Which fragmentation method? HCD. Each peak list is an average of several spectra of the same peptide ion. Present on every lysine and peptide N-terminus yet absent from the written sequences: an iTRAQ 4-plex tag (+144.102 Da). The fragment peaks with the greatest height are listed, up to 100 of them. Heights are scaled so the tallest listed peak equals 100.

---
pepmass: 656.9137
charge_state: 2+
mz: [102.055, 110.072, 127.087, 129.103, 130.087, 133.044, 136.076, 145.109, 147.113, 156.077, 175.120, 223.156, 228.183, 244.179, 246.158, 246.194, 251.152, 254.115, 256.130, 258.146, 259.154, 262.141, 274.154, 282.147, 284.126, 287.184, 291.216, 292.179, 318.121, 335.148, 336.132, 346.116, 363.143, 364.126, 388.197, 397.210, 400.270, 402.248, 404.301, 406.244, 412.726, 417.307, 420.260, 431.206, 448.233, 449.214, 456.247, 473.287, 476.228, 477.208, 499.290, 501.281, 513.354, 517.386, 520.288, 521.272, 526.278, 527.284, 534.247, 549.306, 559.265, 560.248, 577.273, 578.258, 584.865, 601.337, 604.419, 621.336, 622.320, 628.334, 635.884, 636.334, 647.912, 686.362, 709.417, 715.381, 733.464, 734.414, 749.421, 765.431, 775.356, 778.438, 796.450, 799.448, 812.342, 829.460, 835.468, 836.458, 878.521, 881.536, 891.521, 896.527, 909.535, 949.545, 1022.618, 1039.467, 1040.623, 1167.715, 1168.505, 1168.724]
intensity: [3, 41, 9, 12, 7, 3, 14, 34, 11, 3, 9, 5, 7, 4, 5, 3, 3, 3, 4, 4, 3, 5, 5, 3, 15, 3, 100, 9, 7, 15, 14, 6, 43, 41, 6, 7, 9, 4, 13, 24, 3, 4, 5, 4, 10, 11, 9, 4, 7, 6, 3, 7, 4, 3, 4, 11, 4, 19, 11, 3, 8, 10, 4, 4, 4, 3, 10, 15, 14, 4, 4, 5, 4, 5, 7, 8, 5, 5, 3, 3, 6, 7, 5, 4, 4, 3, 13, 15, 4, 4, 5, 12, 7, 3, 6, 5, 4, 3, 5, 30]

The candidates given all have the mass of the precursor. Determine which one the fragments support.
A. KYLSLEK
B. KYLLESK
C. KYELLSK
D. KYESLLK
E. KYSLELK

KYESLLK, candidate D. Count of matched b and y ions: 6 for A, 5 for B, 7 for C, 11 for D and 7 for E.

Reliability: 99%
Peak assignments:
mz,ion
102.055,E immonium
136.076,Y immonium
145.109,whole tag
291.216,y1
404.301,y2
417.307,b1
517.386,y3
604.419,y4
647.912,prec-H2O(2+)
709.417,b3
733.464,y5
778.438,b4-H2O
796.450,b4
878.521,y6-H2O
881.536,a5
891.521,b5-H2O
896.527,y6
909.535,b5
1022.618,b6